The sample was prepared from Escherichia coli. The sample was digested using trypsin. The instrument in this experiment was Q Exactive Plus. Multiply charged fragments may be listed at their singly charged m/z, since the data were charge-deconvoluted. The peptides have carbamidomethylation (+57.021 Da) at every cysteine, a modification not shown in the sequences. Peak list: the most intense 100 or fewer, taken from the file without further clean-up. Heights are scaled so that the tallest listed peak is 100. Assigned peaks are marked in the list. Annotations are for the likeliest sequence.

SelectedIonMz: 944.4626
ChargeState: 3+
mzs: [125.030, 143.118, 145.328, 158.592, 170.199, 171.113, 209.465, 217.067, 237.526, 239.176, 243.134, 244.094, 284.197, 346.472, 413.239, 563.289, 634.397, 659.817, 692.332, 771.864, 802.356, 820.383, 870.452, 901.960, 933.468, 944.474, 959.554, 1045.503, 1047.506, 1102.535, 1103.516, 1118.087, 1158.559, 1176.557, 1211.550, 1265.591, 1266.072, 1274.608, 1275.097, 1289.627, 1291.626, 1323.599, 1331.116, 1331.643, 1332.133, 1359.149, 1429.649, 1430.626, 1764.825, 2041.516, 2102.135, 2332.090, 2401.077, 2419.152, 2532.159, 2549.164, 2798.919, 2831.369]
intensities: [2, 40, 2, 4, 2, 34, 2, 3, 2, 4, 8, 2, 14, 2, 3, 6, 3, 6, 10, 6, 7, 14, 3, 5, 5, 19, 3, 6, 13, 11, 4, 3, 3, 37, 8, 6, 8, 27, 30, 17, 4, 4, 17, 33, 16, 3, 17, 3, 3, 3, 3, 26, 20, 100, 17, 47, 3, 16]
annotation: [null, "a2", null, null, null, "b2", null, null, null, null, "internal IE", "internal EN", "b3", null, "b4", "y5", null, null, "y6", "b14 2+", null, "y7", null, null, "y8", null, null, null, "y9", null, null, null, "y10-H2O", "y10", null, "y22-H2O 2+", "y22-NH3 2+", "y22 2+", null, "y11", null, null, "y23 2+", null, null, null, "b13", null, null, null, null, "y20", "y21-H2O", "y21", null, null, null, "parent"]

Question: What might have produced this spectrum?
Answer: {"AVIESENSAERDQLLENLQEGMEVK": "confident, 99%"}

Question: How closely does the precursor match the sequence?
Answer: A theoretical m/z of 944.4624 puts the error at +0.2 ppm.

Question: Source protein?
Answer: Small ribosomal subunit protein bS1 (rpsA, P0AG69), residues 172 to 196.

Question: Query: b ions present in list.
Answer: b2, b3, b4, b13 and b14.

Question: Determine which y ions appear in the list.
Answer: y5, y6, y7, y8, y9, y10, y11, y20, y21, y22 and y23.